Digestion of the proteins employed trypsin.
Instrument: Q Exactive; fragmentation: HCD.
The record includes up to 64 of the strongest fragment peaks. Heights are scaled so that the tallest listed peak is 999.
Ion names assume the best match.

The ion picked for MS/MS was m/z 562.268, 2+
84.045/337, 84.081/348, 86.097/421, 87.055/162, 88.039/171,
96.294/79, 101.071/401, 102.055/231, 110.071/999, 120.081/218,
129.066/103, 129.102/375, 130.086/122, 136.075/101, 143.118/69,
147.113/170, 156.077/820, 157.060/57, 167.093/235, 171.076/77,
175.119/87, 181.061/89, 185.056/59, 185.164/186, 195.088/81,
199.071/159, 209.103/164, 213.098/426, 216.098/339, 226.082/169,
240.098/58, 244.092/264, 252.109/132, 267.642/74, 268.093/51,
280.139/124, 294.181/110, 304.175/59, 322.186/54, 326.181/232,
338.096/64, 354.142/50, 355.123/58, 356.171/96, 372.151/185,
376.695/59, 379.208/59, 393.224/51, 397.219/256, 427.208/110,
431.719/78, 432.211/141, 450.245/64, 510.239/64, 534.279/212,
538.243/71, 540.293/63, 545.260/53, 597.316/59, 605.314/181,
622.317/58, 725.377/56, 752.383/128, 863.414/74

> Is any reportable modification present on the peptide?
None.

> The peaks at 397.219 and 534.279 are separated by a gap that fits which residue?
The two peaks differ by 137.060; this matches histidine (H), residue mass 137.059.

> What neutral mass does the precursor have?
1122.521 Da, found by subtracting 1.00728 from the m/z and multiplying the difference by 2.

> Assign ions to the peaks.
156.08 -> y1 +H | 213.10 -> y2 +G | 326.18 -> y3 +L | 397.22 -> y4 +A | 534.28 -> y5 +H | 267.64 -> y5^2 | 605.31 -> y6 +A | 752.38 -> y7 +F | 376.70 -> y7^2 | 244.09 -> b2 +NE | 372.15 -> b3 +Q | 195.09 -> y2-18 | 379.21 -> y4-18 | 863.41 -> y8-17 | 432.21 -> y8-17^2 | 226.08 -> b2-18 | 354.14 -> b3-18 | 355.12 -> b3-17 | 87.06 -> a1 | 216.10 -> a2 | 209.10 -> internal AH | 280.14 -> internal AHA | 322.19 -> internal HAL | 356.17 -> internal FAH | 393.22 -> internal AHAL | 427.21 -> internal FAHA | 84.05 -> E-18 immonium | 86.10 -> L/I immonium | 101.07 -> Q immonium | 102.06 -> E immonium | 110.07 -> H immonium | 120.08 -> F immonium

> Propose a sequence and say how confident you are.
NEQFAHALGH
Chance of being right: 99%
Also possible: none close

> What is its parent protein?
Epimerase family protein YfcH (yfcH, P77775), residues 230 to 239.

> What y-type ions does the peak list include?
y1, y2, y3, y4, y5, y6 and y7.